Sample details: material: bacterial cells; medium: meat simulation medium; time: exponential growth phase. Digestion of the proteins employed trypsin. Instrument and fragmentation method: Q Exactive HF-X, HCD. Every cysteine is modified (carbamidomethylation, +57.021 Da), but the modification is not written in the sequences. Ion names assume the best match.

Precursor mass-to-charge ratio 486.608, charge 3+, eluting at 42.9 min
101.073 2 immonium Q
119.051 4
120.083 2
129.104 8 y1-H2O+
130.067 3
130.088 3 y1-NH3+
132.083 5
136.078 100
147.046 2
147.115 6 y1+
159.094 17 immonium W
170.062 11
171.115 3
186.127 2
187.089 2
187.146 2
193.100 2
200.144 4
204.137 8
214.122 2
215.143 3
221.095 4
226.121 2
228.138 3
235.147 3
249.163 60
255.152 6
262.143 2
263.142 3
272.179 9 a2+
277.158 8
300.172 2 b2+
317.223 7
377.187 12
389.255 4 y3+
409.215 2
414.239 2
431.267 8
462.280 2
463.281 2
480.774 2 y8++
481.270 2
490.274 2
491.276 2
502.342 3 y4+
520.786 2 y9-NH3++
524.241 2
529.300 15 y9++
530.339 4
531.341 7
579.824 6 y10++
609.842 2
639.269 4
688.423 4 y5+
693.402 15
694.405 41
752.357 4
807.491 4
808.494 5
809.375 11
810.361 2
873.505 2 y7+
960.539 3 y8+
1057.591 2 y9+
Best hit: WLTPSGQWINKK
Posterior probability: 99%
Mods: none
Monoisotopic mass: 1456.7827 Da
Explained intensity: 19%
Backbone bonds with an ion: 8 of 11
Observed mass: 1456.802 Da
Further peaks fit a co-eluting peptide: YGLDDFDK/2 at m/z 486.73, with b2+ = 221.095 | y2+ = 262.143 | y3+ = 409.215 | y4+ = 524.241 | y5+ = 639.269 | y6+ = 752.357 | y7+ = 809.375